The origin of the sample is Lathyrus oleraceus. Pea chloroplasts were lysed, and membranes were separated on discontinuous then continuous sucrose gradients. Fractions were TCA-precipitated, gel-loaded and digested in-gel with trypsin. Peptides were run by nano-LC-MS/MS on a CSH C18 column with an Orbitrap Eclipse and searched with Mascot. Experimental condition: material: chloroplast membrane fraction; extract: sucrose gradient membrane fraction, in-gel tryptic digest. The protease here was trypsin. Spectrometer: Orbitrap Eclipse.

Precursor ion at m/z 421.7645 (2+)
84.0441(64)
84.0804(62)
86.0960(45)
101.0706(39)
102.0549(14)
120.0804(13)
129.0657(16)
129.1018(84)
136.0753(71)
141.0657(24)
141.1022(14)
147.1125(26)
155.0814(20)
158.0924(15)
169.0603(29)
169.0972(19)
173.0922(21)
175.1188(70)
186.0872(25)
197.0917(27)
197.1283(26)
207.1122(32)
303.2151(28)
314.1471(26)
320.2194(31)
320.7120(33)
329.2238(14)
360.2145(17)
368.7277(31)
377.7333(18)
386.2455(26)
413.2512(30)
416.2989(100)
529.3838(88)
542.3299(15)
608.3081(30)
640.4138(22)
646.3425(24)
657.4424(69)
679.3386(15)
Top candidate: ANQILKR
Match confidence: 0.99
Mass error: +1.3 ppm
Explained intensity: 59%
Bonds covered: 6 of 6
Protein: Large ribosomal subunit protein uL22c (rpl22, P23408)
Taxon: Pisum sativum
Neutral mass: 841.514 Da
Residues the ladder does not order: none
Annotated peaks:
175.1188	y1 +R
303.2151	y2 +K
416.2989	y3 +L
529.3838	y4 +I
657.4424	y5 +Q
329.2238	y5(2+)
386.2455	y6(2+) +N
186.0872	b2 +AN
314.1471	b3 +Q
640.4138	y5-NH3
320.7120	y5-NH3(2+)
377.7333	y6-NH3(2+)
169.0603	b2-NH3
158.0924	a2
413.2512	precursor-NH3(2+)
84.0441	immonium Q-NH3
84.0804	immonium K-NH3
86.0960	immonium L/I
101.0706	immonium Q